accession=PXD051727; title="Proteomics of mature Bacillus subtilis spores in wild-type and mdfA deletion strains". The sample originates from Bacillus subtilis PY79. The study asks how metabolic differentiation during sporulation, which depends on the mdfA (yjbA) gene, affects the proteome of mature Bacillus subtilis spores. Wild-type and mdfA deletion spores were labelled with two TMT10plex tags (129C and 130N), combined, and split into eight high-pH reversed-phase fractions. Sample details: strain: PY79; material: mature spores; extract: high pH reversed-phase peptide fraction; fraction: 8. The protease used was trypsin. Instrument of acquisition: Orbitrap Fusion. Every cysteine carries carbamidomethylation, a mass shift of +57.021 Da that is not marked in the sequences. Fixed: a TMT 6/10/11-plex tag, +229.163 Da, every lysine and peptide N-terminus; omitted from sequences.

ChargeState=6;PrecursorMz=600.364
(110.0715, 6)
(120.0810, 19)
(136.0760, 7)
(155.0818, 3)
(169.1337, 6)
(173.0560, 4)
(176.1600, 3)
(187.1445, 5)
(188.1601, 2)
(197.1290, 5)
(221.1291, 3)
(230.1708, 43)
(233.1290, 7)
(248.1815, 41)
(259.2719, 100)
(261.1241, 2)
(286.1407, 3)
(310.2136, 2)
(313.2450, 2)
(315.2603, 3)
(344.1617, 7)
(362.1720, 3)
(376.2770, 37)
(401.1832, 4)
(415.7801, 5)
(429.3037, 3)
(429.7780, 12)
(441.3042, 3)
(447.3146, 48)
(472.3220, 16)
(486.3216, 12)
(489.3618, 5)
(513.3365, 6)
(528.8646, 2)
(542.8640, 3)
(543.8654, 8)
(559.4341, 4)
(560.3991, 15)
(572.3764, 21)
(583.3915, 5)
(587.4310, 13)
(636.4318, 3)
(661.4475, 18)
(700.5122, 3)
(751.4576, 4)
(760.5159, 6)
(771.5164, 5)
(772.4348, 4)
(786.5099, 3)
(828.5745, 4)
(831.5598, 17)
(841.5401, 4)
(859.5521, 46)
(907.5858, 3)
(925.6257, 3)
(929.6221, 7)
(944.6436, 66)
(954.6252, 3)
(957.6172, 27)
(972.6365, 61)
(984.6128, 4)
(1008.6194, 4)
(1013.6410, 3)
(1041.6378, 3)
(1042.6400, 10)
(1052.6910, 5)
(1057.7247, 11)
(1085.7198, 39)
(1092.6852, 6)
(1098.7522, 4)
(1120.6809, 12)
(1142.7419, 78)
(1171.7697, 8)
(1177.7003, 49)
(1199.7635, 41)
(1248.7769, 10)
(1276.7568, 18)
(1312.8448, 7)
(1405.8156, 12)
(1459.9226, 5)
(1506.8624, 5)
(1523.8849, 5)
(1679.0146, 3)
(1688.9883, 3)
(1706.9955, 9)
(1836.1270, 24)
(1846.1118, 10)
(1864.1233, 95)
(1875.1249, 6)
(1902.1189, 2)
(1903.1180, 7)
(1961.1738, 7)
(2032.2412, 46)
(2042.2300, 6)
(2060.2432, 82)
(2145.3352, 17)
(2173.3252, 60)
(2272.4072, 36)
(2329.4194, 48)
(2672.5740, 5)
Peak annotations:
* 376.2770 = y1 +K
* 447.3146 = y2 +A
* 560.3991 = y3 +L
* 661.4475 = y4 +T
* 760.5159 = y5 +V
* 907.5858 = y6 +F
* 700.5122 = b2 +IK
* 828.5745 = b3 +Q
* 957.6172 = b4 +E
* 1120.6809 = b5 +Y
* 1177.7003 = b6 +G
* 1405.8156 = b8 +VE
* 1506.8624 = b9 +T
* 1864.1233 = b10 +K
* 1961.1738 = b11 +P
* 2060.2432 = b12 +V
* 2173.3252 = b13 +I
* 2272.4072 = b14 +V
* 2329.4194 = b15 +G
* 429.3037 = y2-H2O
* 1846.1118 = b10-H2O
* 2042.2300 = b12-H2O
* 2672.5740 = b18-H2O
* 315.2603 = a1
* 929.6221 = a4
* 1092.6852 = a5
* 1836.1270 = a10
* 2032.2412 = a12
* 2145.3352 = a13
* 155.0818 = int(GP)
* 169.1337 = int(PV-CO)
* 197.1290 = int(PV)
* 233.1290 = int(PY-CO)
* 261.1241 = int(PY)
* 286.1407 = int(GVE)
* 310.2136 = int(PVI)
* 344.1617 = int(PYT-H2O)
* 362.1720 = int(PYT)
* 120.0810 = immonium F
* 136.0760 = immonium Y
* 230.1708 = intact tag
Putative IDs:
* IKQEYGVETKPVIVGPYTFVTLAK (almost certain)
Modified residues: only the fixed ones
Matched intensity: 50%
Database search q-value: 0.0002
Neutral mass: 3596.140 Da
Residues the ladder does not order: I1-K2, V7-E8, P16-T18